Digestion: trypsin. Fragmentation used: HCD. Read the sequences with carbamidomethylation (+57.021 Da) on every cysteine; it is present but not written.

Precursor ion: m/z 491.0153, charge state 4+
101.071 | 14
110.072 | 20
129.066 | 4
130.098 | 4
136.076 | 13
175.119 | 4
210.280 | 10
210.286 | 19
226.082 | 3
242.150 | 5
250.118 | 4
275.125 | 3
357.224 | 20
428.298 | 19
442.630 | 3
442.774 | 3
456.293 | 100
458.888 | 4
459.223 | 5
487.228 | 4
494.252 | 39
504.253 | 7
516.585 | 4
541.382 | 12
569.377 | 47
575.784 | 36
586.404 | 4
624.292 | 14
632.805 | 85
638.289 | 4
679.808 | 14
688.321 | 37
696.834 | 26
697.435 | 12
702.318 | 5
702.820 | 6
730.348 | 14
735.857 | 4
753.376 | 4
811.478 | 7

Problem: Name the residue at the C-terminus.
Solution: Arginine, i.e. R.

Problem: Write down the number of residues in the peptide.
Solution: Number of residues: 17.

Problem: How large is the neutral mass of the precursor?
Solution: 1960.032 Da, which is the difference m/z − 1.00728 multiplied by 4.

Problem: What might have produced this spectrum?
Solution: RSLVLQNYTRPEGGQSR
Probability correct: 0.99
Runners-up: none in contention

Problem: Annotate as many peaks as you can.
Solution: 101.071 (imm Q), 136.076 (imm Y), 175.119 (y1+), 242.150 (LQ internal), 357.224 (b3+), 428.298 (a4+), 456.293 (b4+), 487.228 (y5-NH3+), 494.252 (y9++), 504.253 (y5+), 541.382 (a5+), 569.377 (b5+), 575.784 (y10++), 624.292 (y11-NH3++), 632.805 (y11++), 688.321 (y12-NH3++), 696.834 (y12++), 697.435 (b6+), 730.348 (y7+), 753.376 (y13++), 811.478 (b7+)